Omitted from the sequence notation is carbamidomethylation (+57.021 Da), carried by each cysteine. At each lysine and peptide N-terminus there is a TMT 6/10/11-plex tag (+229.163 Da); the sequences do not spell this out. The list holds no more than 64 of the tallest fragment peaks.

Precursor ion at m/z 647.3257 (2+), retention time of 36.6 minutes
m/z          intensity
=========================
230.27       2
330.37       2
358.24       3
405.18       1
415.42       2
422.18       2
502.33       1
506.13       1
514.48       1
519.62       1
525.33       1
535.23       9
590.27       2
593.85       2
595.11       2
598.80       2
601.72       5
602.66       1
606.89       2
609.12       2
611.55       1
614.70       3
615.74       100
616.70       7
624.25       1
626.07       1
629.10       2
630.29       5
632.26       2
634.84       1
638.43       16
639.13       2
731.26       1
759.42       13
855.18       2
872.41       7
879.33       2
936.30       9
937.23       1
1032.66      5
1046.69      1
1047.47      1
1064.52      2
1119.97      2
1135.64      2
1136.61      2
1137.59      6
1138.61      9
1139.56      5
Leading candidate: QGSQELCSR
Probability correct: 0.99
Mods: only the fixed ones; Monoisotopic mass: 1292.6346 Da; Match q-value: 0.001; Species: Paratrimastix pyriformis; Measured neutral mass: 1292.637 Da
Labelled peaks:
358.24,b1
422.18,y3
535.23,y4
630.29,b4
638.43,prec-H2O++
759.42,b5
872.41,b6
879.33,y7
936.30,y8
937.23,y8 isotope
1032.66,b7

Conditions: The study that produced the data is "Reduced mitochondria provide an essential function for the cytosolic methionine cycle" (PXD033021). The sample analysed here came from Paratrimastix pyriformis. The sample: material: cells; tmt channels: differential centrifugation subcellular fractions (LOPIT). The proteins underwent trypsin digestion. Acquisition details: instrument Orbitrap Fusion, fragmentation CID. MS2 resolution: low (0.5 m/z tolerance).